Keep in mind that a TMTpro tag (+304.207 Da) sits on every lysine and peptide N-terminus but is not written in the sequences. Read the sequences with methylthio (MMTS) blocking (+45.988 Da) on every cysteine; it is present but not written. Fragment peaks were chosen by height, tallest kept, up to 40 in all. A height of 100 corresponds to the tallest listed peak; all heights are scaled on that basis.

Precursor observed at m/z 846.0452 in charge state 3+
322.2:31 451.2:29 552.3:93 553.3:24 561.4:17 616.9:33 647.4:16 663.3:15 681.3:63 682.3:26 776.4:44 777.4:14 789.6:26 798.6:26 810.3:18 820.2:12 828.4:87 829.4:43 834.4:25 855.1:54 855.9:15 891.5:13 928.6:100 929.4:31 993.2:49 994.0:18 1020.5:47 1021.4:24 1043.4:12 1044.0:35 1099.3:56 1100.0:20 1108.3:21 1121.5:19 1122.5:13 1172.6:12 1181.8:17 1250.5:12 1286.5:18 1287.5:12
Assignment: DNLEDETEDDDLFETEFR
Probability: 99%
Could also be: -
Mods: only the fixed ones
Chemical formula: C101[13C]7H159N23[15N]2O45
Precursor error: +1.6 ppm
Explained intensity: 85%
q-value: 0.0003
Taxon: Homo sapiens
Peak assignments:
- b13++, 928.6
- y4, 552.3
- y6, 828.4
- y5, 681.3
- b16-H2O++, 1099.3
- b12++, 855.1
- b14++, 993.2
- b6, 1020.5
- b4, 776.4
- y6 isotope, 829.4
- y2, 322.2
- y3, 451.2
- y5 isotope, 682.3
- b11-H2O++, 789.6
- b11++, 798.6
- y4 isotope, 553.3
- b6 isotope, 1021.4
- b16++, 1108.3
- b7, 1121.5
- y6-H2O, 810.3
- y10, 1286.5
- b7++, 561.4
- b17++, 1181.8
- b3, 647.4
- y5-H2O, 663.3
- b4 isotope, 777.4
- b5, 891.5
- b7 isotope, 1122.5
- b17-H2O++, 1172.6
- b15++, 1043.4
- y10 isotope, 1287.5
- b8, 1250.5

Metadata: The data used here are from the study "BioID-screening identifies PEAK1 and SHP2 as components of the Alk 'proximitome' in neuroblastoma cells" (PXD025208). Source organism: Homo sapiens. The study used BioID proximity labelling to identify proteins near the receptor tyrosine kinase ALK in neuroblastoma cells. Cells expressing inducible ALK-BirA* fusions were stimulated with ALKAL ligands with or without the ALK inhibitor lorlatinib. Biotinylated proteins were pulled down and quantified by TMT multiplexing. Sample details: strain: neuroblastoma cell line expressing inducible ALK-BirA*; material: cells; extract: streptavidin pull-down of biotinylated proteins. Protein digestion was performed with trypsin. Fragmentation: CID; instrument: Orbitrap Fusion Lumos. Fragments were measured at unit resolution, so match them within 0.5 m/z.